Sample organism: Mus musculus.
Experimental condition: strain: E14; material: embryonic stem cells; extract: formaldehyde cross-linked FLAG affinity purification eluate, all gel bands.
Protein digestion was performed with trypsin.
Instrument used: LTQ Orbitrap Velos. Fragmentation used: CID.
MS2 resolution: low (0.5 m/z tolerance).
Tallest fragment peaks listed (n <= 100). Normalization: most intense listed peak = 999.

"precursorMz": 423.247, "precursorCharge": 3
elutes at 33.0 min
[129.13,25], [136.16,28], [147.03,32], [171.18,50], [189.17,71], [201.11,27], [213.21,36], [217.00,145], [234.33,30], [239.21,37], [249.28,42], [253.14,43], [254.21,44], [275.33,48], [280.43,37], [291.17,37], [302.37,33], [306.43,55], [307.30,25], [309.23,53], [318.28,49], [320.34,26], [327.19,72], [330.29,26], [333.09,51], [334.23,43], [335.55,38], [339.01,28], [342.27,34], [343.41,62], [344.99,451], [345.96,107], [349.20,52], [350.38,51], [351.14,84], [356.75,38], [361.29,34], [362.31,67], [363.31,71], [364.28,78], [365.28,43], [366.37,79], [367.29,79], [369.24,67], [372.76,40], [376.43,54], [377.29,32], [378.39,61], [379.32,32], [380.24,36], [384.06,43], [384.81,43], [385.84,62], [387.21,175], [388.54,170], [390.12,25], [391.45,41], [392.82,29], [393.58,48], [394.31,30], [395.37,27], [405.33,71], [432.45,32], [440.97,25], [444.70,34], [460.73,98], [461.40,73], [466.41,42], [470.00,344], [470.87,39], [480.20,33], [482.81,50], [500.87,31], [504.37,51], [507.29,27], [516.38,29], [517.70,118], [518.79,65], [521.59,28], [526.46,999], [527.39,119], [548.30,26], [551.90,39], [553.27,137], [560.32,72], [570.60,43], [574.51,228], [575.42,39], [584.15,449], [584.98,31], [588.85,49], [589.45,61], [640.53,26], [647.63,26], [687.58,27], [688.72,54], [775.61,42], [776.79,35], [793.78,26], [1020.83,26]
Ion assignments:
y1 +K 147.03
y5 560.32
y6(2+) +K 344.99
y7 +S 775.61
y7(2+) 388.54
y8(2+) +Y 470.00
y9(2+) +I 526.46
y10(2+) +D 584.15
b2 +TD 217.00
b3 +I 330.29
b9(3+) 351.14
imm Y 136.16
Best match: TDIYSKKTLAK
Chance of being right: 99%
Runners-up: none
Mods: none; Chemical formula: C57H98N14O18; Calculated monoisotopic mass: 1266.7184 Da; Bond coverage: 8 of 10; From protein: SWI/SNF complex subunit SMARCC1 (Smarcc1, P97496); Location: 602-612; Taxon: Mus musculus; Precursor neutral mass: 1266.719 Da; Stretches of unproven order: K7-L9